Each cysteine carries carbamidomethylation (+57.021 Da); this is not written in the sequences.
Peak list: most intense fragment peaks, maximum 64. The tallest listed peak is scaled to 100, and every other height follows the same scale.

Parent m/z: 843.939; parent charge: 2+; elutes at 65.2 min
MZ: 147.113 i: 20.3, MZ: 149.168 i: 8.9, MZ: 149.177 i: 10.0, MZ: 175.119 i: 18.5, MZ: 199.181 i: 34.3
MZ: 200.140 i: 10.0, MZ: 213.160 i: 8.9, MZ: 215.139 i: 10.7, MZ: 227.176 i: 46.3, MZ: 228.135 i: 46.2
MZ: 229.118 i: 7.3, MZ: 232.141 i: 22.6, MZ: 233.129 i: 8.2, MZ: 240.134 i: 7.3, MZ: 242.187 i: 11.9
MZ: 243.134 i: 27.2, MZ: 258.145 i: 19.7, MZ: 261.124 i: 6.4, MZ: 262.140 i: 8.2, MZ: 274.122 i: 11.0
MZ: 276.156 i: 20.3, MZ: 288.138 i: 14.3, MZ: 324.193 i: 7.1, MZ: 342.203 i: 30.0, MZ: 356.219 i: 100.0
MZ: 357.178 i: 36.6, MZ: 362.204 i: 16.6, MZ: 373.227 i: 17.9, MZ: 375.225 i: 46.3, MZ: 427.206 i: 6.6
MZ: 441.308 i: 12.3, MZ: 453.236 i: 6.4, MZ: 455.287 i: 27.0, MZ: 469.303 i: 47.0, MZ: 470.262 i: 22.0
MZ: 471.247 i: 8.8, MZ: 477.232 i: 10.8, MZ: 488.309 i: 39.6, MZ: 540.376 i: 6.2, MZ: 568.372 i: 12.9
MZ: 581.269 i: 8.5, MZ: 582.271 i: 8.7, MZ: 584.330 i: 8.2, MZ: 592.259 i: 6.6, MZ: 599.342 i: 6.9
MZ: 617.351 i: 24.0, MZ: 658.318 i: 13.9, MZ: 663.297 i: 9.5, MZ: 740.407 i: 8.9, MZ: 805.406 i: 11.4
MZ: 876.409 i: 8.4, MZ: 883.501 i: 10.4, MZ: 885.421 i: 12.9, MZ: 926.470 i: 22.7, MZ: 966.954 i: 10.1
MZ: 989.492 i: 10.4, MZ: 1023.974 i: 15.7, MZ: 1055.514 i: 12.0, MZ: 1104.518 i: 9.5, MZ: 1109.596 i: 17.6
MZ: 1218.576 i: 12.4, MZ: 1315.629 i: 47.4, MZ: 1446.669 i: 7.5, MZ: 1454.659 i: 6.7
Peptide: VQQQTILNVADN(deam)SGAK (0.25)
Precursor neutral mass: 1685.863 Da
Annotated peaks:
| m/z | ion |
|---|---|
| 147.113 | y1 |
| 200.140 | a2 |
| 228.135 | b2 |
| 258.145 | y3-NH3 |
| 362.204 | y4 |
| 477.232 | y5 |
| 592.259 | y6 |
| 663.297 | y7 |
| 876.409 | y9 |
| 989.492 | y10 |

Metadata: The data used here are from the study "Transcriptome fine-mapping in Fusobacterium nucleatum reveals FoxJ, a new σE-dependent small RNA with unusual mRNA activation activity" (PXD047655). Source organism: Fusobacterium nucleatum subsp. nucleatum ATCC 23726. Conditions of this sample: strain: ATCC 23726; material: cells; genome: NZ_CP028109.1. The peptides result from digestion with trypsin. Instrument: Orbitrap Fusion, HCD.